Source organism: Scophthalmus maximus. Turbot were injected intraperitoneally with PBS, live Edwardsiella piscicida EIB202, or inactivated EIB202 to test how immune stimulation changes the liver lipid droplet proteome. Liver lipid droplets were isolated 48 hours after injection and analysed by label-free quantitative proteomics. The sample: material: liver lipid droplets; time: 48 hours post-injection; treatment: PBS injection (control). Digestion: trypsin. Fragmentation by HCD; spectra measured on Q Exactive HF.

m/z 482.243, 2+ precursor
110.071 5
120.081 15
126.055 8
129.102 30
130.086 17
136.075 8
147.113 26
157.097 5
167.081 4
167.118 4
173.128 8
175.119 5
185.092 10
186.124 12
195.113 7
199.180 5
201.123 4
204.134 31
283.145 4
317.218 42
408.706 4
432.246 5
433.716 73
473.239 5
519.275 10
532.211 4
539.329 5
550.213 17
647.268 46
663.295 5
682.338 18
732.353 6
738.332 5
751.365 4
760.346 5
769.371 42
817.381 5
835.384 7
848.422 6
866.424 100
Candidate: PPSYSDLGK
Confidence: very strong
Chemical formula: C43H66N10O15 | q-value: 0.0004 | Observed mass: 962.471 Da | Specificity: one end was not made by the enzyme
Peak labels: 866.42 = y8; 433.72 = y8^2; 647.27 = b6; 317.22 = y3; 769.37 = y7; 204.13 = y2; 129.10 = y1-H2O; 147.11 = y1; 682.34 = y6; 550.21 = int PSYSD; 130.09 = y1-NH3; 186.12 = y2-H2O; 519.28 = y5; 185.09 = int PS; 136.08 = immonium Y; 195.11 = b2; 848.42 = y8-H2O; 732.35 = a7; 663.30 = int PSYSDL; 473.24 = prec-H2O^2; 760.35 = b7; 157.10 = int PS-CO; 432.25 = y4; 167.08 = int PS-H2O; 167.12 = a2; 751.37 = y7-H2O